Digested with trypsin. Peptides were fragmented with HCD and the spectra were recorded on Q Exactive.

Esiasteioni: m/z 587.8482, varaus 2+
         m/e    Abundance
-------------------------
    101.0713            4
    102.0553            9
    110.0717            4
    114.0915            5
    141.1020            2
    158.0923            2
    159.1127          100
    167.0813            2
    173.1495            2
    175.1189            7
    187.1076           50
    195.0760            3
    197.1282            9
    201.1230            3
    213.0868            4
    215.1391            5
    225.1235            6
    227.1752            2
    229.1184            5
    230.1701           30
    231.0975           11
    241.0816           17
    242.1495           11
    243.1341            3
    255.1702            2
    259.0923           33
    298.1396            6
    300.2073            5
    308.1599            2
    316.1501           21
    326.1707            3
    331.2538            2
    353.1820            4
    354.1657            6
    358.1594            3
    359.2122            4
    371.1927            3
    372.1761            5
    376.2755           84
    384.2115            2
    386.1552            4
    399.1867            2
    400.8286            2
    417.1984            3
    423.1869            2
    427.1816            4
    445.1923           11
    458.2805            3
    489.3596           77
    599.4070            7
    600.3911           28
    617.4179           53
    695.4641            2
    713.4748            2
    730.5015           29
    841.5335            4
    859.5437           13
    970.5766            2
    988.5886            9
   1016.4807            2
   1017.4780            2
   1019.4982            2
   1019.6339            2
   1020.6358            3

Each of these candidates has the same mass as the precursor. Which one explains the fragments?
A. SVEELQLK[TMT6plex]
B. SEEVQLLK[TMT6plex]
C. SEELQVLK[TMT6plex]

Option A. How many b and y ions does each candidate match? 9 for A, 4 for B and 2 for C.

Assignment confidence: firm
Ions assigned: 159.1127 [a2], 376.2755 [y1], 489.3596 [y2], 617.4179 [y3], 187.1076 [b2], 259.0923 [int. EE], 230.1701 [cleaved tag], 730.5015 [y4], 600.3911 [y3-NH3], 316.1501 [b3], 241.0816 [int. EE-H2O], 859.5437 [y5], 231.0975 [int. EE-CO], 445.1923 [b4], 242.1495 [int. LQ], 102.0553 [imm. E], 988.5886 [y6], 599.4070 [y3-H2O], 298.1396 [b3-H2O], 354.1657 [int. EEL-H2O], 225.1235 [int. EL-H2O], 229.1184 [int. VE], 215.1391 [int. EL-CO], 372.1761 [int. EEL], 353.1820 [int. ELQ-H2O], 841.5335 [y5-H2O], 101.0713 [imm. Q], 427.1816 [b4-H2O], 358.1594 [int. VEE], 243.1341 [int. EL], 417.1984 [a4], 371.1927 [int. ELQ], 201.1230 [int. VE-CO], 970.5766 [y6-H2O], 713.4748 [y4-NH3]